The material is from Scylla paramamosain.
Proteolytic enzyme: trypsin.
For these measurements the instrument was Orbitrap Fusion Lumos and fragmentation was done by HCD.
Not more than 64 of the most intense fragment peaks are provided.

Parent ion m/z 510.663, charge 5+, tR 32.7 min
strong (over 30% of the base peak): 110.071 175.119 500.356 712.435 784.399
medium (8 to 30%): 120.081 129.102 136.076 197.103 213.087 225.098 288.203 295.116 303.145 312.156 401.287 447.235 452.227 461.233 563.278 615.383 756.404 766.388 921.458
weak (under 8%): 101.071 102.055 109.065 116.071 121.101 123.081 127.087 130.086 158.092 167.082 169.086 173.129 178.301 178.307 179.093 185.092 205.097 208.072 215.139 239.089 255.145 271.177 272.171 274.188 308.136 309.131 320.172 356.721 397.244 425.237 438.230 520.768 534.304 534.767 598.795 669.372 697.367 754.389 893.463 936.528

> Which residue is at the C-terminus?
Residue: arginine (R).

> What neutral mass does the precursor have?
2548.279 Da, which is the difference m/z − 1.00728 multiplied by 5.

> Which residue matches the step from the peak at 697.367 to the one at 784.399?
The gap amounts to 87.032; the matching residue is serine (S) at residue mass 87.032.

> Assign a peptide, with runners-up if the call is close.
YRITYSHFGASQTTSHPDVIIR (firm, 99%)

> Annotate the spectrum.
mz,ion
175.119,y1
288.203,y2
401.287,y3
500.356,y4
615.383,y5
712.435,y6
356.721,y6^2
936.528,y8
320.172,b2
534.304,b4
697.367,b5
784.399,b6
921.458,b7
461.233,b7^2
534.767,b8^2
563.278,b9^2
598.795,b10^2
158.092,y1-NH3
271.177,y2-NH3
303.145,b2-NH3
766.388,b6-H2O
452.227,b7-H2O^2
669.372,a5
756.404,a6
893.463,a7
185.092,internal-PD-CO
197.103,internal-SH-CO
205.097,internal-FG
213.087,internal-PD
215.139,internal-IT
225.098,internal-SH
312.156,internal-PDV
425.237,internal-PDVI
101.071,imm. Q
110.071,imm. H
120.081,imm. F
136.076,imm. Y

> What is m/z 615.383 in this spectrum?
Ion y5 is the peak at m/z 615.383: the last 5 residues (DVIIR), charge 1+.

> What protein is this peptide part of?
Basement membrane-specific heparan sulfate proteoglycan core protein-like (O3P69_003489, A0AAW0UHW4), residues 2192 to 2213.

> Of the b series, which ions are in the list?
b2, b4, b5, b6, b7, b8, b9 and b10.